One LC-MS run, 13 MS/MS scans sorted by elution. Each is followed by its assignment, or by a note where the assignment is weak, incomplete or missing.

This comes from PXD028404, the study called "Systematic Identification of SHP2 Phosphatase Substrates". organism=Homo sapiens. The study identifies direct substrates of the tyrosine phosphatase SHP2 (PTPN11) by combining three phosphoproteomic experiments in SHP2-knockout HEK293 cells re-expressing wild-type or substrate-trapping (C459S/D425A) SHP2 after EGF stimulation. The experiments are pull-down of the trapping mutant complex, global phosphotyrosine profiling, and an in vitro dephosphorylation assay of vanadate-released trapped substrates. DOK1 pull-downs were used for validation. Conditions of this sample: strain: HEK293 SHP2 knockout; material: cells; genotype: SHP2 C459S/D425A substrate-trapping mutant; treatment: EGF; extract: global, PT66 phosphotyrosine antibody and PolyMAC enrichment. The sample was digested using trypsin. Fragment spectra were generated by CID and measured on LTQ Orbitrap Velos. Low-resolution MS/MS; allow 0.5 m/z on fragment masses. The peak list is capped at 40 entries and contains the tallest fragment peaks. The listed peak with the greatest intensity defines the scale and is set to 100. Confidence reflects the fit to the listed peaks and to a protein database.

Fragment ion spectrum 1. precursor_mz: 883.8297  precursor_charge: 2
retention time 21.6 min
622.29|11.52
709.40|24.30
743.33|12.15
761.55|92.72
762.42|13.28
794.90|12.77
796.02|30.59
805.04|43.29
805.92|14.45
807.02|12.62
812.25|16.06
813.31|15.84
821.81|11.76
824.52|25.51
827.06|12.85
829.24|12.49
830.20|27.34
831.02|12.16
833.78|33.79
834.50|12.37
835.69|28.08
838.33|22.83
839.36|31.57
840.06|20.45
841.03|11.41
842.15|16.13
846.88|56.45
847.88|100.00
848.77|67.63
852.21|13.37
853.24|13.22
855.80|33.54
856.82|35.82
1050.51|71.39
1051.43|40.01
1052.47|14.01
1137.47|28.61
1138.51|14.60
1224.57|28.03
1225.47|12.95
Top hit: ASSPAESSPEDSGY(ph)M(ox)R
ID confidence: near certain, 98%
Molecular formula: C67H104N19O33PS
Error: -3.0 ppm
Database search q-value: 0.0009
Measured neutral mass: 1765.645 Da
Residues the ladder does not order: A1-S2, P4-E6, P9-E10, G13-R16
Fragment assignments:
622.29|11.52 y4
709.40|24.30 y5
743.33|12.15 n/a
761.55|92.72 y13++
762.42|13.28 n/a
794.90|12.77 n/a
796.02|30.59 n/a
805.04|43.29 y14++
805.92|14.45 n/a
807.02|12.62 n/a
812.25|16.06 n/a
813.31|15.84 n/a
821.81|11.76 n/a
824.52|25.51 y6
827.06|12.85 n/a
829.24|12.49 n/a
830.20|27.34 n/a
831.02|12.16 n/a
833.78|33.79 n/a
834.50|12.37 n/a
835.69|28.08 n/a
838.33|22.83 n/a
839.36|31.57 n/a
840.06|20.45 n/a
841.03|11.41 n/a
842.15|16.13 n/a
846.88|56.45 n/a
847.88|100.00 n/a
848.77|67.63 n/a
852.21|13.37 n/a
853.24|13.22 n/a
855.80|33.54 n/a
856.82|35.82 n/a
1050.51|71.39 y8
1051.43|40.01 y8 13C
1052.47|14.01 n/a
1137.47|28.61 y9
1138.51|14.60 y9 13C
1224.57|28.03 y10
1225.47|12.95 y10 13C

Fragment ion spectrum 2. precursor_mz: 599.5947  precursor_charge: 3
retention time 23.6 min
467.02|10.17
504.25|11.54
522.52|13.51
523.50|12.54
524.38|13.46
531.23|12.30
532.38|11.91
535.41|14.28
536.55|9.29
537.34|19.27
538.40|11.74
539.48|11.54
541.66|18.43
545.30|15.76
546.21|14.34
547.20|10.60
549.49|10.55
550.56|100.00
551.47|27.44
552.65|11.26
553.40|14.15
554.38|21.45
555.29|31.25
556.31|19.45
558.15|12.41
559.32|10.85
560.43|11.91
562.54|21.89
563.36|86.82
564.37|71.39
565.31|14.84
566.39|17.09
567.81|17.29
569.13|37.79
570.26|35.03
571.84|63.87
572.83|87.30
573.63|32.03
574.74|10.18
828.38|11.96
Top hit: LKEEEM(ox)ADTS(ph)YGTVK
ID confidence: long shot, 25%
Other candidates: LKEEEM(ox)ADTSY(ph)GTVK (long shot, 15%); LKEEEM(ox)ADT(ph)SYGTVK (long shot, 5%)
Too few site-determining ions to place the modification firmly.
Measured neutral mass: 1795.762 Da
Fragment assignments (top candidate): no ion series assigned

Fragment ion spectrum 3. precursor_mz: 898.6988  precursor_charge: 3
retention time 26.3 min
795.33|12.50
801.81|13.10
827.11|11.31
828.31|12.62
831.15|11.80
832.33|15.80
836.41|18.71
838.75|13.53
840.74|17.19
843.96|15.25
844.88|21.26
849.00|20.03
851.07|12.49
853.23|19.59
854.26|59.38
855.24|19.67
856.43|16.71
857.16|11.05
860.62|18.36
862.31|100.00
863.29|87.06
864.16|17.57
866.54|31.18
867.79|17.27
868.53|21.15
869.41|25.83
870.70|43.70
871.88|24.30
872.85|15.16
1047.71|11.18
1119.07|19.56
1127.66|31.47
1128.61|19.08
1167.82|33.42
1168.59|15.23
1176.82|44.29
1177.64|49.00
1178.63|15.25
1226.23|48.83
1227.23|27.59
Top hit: unassigned
Measured neutral mass: 2693.075 Da

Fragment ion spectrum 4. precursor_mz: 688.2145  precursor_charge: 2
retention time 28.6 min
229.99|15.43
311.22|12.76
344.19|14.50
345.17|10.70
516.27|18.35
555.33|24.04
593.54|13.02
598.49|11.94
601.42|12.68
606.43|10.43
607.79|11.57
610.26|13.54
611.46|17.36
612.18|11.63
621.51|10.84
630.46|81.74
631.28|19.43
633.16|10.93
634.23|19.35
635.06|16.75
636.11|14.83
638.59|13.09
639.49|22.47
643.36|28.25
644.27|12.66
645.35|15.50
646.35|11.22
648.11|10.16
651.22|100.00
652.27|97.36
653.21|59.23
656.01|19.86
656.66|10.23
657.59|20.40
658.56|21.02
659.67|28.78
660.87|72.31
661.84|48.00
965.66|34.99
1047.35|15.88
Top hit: YM(ox)EDSTY(ph)Y(ph)K
ID confidence: toss-up, 45%
Other candidates: YM(ox)EDS(ph)TY(ph)YK (long shot, 15%); YM(ox)EDST(ph)Y(ph)YK (long shot, 10%); YM(ox)EDS(ph)T(ph)YYK (long shot, 10%)
Too few site-determining ions to place the modification firmly.
Measured neutral mass: 1374.414 Da
Fragment assignments (top candidate):
229.99|15.43 n/a
311.22|12.76 b2
344.19|14.50 n/a
345.17|10.70 n/a
516.27|18.35 n/a
555.33|24.04 b4
593.54|13.02 n/a
598.49|11.94 n/a
601.42|12.68 n/a
606.43|10.43 n/a
607.79|11.57 n/a
610.26|13.54 n/a
611.46|17.36 n/a
612.18|11.63 n/a
621.51|10.84 n/a
630.46|81.74 n/a
631.28|19.43 n/a
633.16|10.93 y3
634.23|19.35 n/a
635.06|16.75 n/a
636.11|14.83 n/a
638.59|13.09 n/a
639.49|22.47 n/a
643.36|28.25 n/a
644.27|12.66 n/a
645.35|15.50 n/a
646.35|11.22 n/a
648.11|10.16 n/a
651.22|100.00 n/a
652.27|97.36 n/a
653.21|59.23 n/a
656.01|19.86 n/a
656.66|10.23 n/a
657.59|20.40 n/a
658.56|21.02 n/a
659.67|28.78 n/a
660.87|72.31 n/a
661.84|48.00 n/a
965.66|34.99 n/a
1047.35|15.88 y7-H2O

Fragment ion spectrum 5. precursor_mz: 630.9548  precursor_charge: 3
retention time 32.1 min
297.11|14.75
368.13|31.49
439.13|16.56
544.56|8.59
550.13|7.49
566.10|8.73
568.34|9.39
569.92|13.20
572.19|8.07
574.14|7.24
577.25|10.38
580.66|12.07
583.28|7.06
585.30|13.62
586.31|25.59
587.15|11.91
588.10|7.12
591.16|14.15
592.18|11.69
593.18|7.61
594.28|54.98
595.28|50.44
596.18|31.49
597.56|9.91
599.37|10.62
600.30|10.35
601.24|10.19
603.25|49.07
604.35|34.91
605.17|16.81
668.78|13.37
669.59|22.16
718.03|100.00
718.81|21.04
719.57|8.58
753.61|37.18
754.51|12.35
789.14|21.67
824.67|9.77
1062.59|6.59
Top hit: ENAAAPS(ph)PVRAPAPS(ph)PAK
ID confidence: very likely, 90%
Molecular formula: C75H125N23O30P2
Error: -0.6 ppm
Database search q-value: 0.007
Measured neutral mass: 1889.843 Da
Residues the ladder does not order: E1-N2, S7-K18
Fragment assignments:
297.11|14.75 b3-H2O or y3-H2O
368.13|31.49 b4-H2O
439.13|16.56 b5-H2O or y9-H3PO4++
544.56|8.59 n/a
550.13|7.49 y16+++
566.10|8.73 n/a
568.34|9.39 n/a
569.92|13.20 n/a
572.19|8.07 n/a
574.14|7.24 n/a
577.25|10.38 n/a
580.66|12.07 n/a
583.28|7.06 n/a
585.30|13.62 n/a
586.31|25.59 n/a
587.15|11.91 n/a
588.10|7.12 n/a
591.16|14.15 n/a
592.18|11.69 n/a
593.18|7.61 n/a
594.28|54.98 n/a
595.28|50.44 n/a
596.18|31.49 n/a
597.56|9.91 n/a
599.37|10.62 n/a
600.30|10.35 n/a
601.24|10.19 n/a
603.25|49.07 n/a
604.35|34.91 n/a
605.17|16.81 n/a
668.78|13.37 n/a
669.59|22.16 y12++
718.03|100.00 y13++
718.81|21.04 n/a
719.57|8.58 n/a
753.61|37.18 y14++
754.51|12.35 n/a
789.14|21.67 y15++ or b15++
824.67|9.77 y16++
1062.59|6.59 n/a

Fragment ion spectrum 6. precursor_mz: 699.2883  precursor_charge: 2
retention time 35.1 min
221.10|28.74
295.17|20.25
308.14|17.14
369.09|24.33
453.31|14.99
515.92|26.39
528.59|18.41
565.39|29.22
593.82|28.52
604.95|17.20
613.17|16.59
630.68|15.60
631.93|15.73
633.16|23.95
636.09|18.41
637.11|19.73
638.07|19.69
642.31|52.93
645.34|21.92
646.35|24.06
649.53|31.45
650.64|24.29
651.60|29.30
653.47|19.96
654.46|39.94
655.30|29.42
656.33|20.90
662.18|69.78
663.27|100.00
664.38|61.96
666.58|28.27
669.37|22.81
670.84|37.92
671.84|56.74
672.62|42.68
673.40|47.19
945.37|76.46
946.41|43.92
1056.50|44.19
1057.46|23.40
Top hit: no peptide assigned
Measured neutral mass: 1396.562 Da

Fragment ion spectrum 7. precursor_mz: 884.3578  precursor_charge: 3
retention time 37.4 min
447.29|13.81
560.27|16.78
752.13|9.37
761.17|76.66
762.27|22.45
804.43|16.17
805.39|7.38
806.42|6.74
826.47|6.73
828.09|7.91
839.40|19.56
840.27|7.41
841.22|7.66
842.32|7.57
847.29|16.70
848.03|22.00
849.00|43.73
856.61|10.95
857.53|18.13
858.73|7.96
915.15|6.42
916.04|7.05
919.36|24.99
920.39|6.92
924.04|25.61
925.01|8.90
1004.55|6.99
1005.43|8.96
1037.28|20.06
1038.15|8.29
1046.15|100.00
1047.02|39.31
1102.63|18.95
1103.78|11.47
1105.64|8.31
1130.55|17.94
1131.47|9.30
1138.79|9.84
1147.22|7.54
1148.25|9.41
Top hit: EDISDPM[+15.9949]DPNPC[+58.0055]SATY[+79.9663]SNLGQSR
ID confidence: toss-up, 40%
Other candidates: EDISDPM[+15.9949]DPNPC[+58.0055]SATYS[+79.9663]NLGQSR (toss-up, 40%)
Too few site-determining ions to place the modification firmly.
Measured neutral mass: 2650.052 Da
Fragment assignments (top candidate):
447.29|13.81 y4
560.27|16.78 y5 or b5
752.13|9.37 n/a
761.17|76.66 y13++ or y7
762.27|22.45 n/a
804.43|16.17 b7
805.39|7.38 b7 13C
806.42|6.74 n/a
826.47|6.73 n/a
828.09|7.91 n/a
839.40|19.56 n/a
840.27|7.41 n/a
841.22|7.66 n/a
842.32|7.57 n/a
847.29|16.70 n/a
848.03|22.00 n/a
849.00|43.73 n/a
856.61|10.95 n/a
857.53|18.13 n/a
858.73|7.96 n/a
915.15|6.42 n/a
916.04|7.05 n/a
919.36|24.99 b8
920.39|6.92 b8 13C
924.04|25.61 n/a
925.01|8.90 n/a
1004.55|6.99 y8
1005.43|8.96 n/a
1037.28|20.06 n/a
1038.15|8.29 n/a
1046.15|100.00 b18++ or y18++
1047.02|39.31 n/a
1102.63|18.95 n/a
1103.78|11.47 n/a
1105.64|8.31 y9
1130.55|17.94 b10
1131.47|9.30 n/a
1138.79|9.84 n/a
1147.22|7.54 n/a
1148.25|9.41 n/a

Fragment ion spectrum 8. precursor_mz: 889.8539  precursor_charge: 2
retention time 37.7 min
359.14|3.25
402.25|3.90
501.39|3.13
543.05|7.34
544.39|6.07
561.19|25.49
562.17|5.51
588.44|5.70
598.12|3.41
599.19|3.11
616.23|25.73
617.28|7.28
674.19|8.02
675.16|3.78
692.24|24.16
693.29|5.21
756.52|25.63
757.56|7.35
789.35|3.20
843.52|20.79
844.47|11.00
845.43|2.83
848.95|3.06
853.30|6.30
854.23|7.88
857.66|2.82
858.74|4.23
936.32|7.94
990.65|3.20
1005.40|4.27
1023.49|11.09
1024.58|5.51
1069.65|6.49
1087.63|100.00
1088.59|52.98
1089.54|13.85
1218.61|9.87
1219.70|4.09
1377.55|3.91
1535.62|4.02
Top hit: SDDY(ph)MPM(ox)SPASVSAPK
ID confidence: near certain, 99%
Molecular formula: C71H112N17O30PS2
Error: -0.4 ppm
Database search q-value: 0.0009
Measured neutral mass: 1777.693 Da
Residues the ladder does not order: S1-Y4, P9-A10, S13-A14, P15-K16
Fragment assignments:
359.14|3.25 n/a
402.25|3.90 y4
501.39|3.13 y5
543.05|7.34 b4-H2O
544.39|6.07 y11++
561.19|25.49 b4
562.17|5.51 b4 13C
588.44|5.70 y6
598.12|3.41 n/a
599.19|3.11 n/a
616.23|25.73 n/a
617.28|7.28 n/a
674.19|8.02 b5-H2O
675.16|3.78 n/a
692.24|24.16 b5
693.29|5.21 b5 13C
756.52|25.63 y8
757.56|7.35 y8 13C
789.35|3.20 b6
843.52|20.79 y9
844.47|11.00 y9 13C
845.43|2.83 n/a
848.95|3.06 n/a
853.30|6.30 n/a
854.23|7.88 n/a
857.66|2.82 n/a
858.74|4.23 n/a
936.32|7.94 b7
990.65|3.20 y10
1005.40|4.27 b8-H2O
1023.49|11.09 b8
1024.58|5.51 b8 13C
1069.65|6.49 y11-H2O
1087.63|100.00 y11
1088.59|52.98 y11 13C
1089.54|13.85 n/a
1218.61|9.87 y12
1219.70|4.09 y12 13C
1377.55|3.91 b12
1535.62|4.02 b14

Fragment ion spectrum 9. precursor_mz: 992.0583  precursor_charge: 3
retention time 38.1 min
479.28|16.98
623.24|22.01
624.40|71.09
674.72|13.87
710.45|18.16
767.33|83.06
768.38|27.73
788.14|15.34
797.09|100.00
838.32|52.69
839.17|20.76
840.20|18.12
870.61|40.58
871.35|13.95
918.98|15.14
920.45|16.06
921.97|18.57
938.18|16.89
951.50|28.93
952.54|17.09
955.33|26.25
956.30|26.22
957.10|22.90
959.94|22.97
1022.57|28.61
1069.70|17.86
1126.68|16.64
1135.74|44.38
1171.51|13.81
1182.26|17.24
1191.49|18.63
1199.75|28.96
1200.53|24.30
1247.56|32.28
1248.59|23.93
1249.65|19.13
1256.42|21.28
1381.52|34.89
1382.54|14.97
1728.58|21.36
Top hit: SSSSNLGADDGY[+79.9663]M[+15.9949]PM[+15.9949]TPGAALAGSGSGSC[+58.0055]R
ID confidence: likely, 80%
Measured neutral mass: 2973.153 Da
Fragment assignments:
479.28|16.98 n/a
623.24|22.01 n/a
624.40|71.09 y6
674.72|13.87 n/a
710.45|18.16 n/a
767.33|83.06 n/a
768.38|27.73 y8
788.14|15.34 n/a
797.09|100.00 y17++
838.32|52.69 n/a
839.17|20.76 n/a
840.20|18.12 n/a
870.61|40.58 y18++
871.35|13.95 n/a
918.98|15.14 n/a
920.45|16.06 n/a
921.97|18.57 n/a
938.18|16.89 n/a
951.50|28.93 n/a
952.54|17.09 n/a
955.33|26.25 n/a
956.30|26.22 n/a
957.10|22.90 n/a
959.94|22.97 n/a
1022.57|28.61 n/a
1069.70|17.86 n/a
1126.68|16.64 n/a
1135.74|44.38 y22++
1171.51|13.81 y23++
1182.26|17.24 n/a
1191.49|18.63 n/a
1199.75|28.96 n/a
1200.53|24.30 n/a
1247.56|32.28 y25-H2O++ or b26++
1248.59|23.93 y14
1249.65|19.13 y14 13C
1256.42|21.28 y25++
1381.52|34.89 b13
1382.54|14.97 b13 13C
1728.58|21.36 n/a

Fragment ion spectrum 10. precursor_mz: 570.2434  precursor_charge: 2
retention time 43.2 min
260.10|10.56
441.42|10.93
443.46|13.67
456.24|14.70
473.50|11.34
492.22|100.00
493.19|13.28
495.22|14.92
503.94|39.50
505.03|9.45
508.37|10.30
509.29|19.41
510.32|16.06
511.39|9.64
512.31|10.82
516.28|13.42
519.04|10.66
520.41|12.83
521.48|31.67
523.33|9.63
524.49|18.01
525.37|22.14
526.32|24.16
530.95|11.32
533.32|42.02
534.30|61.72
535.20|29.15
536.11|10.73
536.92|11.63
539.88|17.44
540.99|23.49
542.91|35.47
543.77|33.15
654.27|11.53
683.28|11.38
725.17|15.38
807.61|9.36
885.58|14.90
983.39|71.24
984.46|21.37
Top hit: none found
Measured neutral mass: 1138.472 Da

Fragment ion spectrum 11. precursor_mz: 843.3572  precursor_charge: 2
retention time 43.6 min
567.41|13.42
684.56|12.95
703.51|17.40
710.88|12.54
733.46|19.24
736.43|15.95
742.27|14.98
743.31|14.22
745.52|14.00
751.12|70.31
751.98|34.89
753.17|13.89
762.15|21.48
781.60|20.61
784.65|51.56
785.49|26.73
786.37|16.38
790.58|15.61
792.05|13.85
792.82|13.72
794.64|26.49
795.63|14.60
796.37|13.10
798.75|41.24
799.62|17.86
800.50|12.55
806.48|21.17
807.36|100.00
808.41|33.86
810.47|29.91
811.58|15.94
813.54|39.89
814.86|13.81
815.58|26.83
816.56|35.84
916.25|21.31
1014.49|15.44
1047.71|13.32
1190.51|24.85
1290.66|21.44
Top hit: LY(ph)S(ph)DLQTPGRYGR
ID confidence: long shot, 25%
Other candidates: LY(ph)SDLQTPGRY(ph)GR (long shot, 15%); LYS(ph)DLQTPGRY(ph)GR (long shot, 5%)
Too few site-determining ions to place the modification firmly.
Measured neutral mass: 1684.700 Da
Fragment assignments (top candidate):
567.41|13.42 n/a
684.56|12.95 n/a
703.51|17.40 n/a
710.88|12.54 n/a
733.46|19.24 n/a
736.43|15.95 n/a
742.27|14.98 n/a
743.31|14.22 n/a
745.52|14.00 n/a
751.12|70.31 n/a
751.98|34.89 n/a
753.17|13.89 n/a
762.15|21.48 n/a
781.60|20.61 n/a
784.65|51.56 n/a
785.49|26.73 n/a
786.37|16.38 n/a
790.58|15.61 n/a
792.05|13.85 n/a
792.82|13.72 n/a
794.64|26.49 prec-H3PO4++
795.63|14.60 n/a
796.37|13.10 n/a
798.75|41.24 n/a
799.62|17.86 n/a
800.50|12.55 n/a
806.48|21.17 y7
807.36|100.00 n/a
808.41|33.86 n/a
810.47|29.91 n/a
811.58|15.94 n/a
813.54|39.89 n/a
814.86|13.81 n/a
815.58|26.83 n/a
816.56|35.84 n/a
916.25|21.31 n/a
1014.49|15.44 n/a
1047.71|13.32 y9
1190.51|24.85 n/a
1290.66|21.44 n/a

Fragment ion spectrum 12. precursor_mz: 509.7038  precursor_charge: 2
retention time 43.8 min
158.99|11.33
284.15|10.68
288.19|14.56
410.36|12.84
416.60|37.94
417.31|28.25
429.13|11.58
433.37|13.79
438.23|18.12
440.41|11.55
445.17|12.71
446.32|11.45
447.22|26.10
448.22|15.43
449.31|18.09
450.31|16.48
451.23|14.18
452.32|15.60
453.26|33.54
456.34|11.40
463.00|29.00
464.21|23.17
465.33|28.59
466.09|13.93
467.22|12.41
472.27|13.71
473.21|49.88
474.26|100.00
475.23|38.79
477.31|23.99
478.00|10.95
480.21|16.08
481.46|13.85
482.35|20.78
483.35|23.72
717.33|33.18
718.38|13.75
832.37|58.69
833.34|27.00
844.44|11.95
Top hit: DADY(ph)WLR
ID confidence: near certain, 99%
Molecular formula: C43H60N11O16P
Error: -2.6 ppm
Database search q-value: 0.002
Measured neutral mass: 1017.393 Da
Residues the ladder does not order: none
Fragment assignments:
158.99|11.33 n/a
284.15|10.68 b3-H2O
288.19|14.56 y2
410.36|12.84 n/a
416.60|37.94 y5++
417.31|28.25 n/a
429.13|11.58 n/a
433.37|13.79 n/a
438.23|18.12 n/a
440.41|11.55 n/a
445.17|12.71 n/a
446.32|11.45 n/a
447.22|26.10 n/a
448.22|15.43 n/a
449.31|18.09 n/a
450.31|16.48 n/a
451.23|14.18 n/a
452.32|15.60 y6++
453.26|33.54 n/a
456.34|11.40 y3-H2O
463.00|29.00 n/a
464.21|23.17 n/a
465.33|28.59 n/a
466.09|13.93 n/a
467.22|12.41 n/a
472.27|13.71 n/a
473.21|49.88 n/a
474.26|100.00 y3
475.23|38.79 y3 13C
477.31|23.99 n/a
478.00|10.95 n/a
480.21|16.08 n/a
481.46|13.85 n/a
482.35|20.78 n/a
483.35|23.72 n/a
717.33|33.18 y4
718.38|13.75 y4 13C
832.37|58.69 y5
833.34|27.00 y5 13C
844.44|11.95 b6

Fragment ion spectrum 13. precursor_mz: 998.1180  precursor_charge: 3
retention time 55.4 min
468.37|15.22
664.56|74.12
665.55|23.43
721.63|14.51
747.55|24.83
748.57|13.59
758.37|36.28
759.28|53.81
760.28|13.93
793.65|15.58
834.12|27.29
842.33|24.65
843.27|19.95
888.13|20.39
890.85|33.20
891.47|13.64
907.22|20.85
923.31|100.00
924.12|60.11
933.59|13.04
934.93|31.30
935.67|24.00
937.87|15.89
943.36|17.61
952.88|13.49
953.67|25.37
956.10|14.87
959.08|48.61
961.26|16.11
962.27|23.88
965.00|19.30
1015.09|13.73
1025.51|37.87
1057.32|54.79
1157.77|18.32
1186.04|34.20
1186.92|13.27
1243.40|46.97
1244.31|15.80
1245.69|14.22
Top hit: no reliable match
Measured neutral mass: 2991.332 Da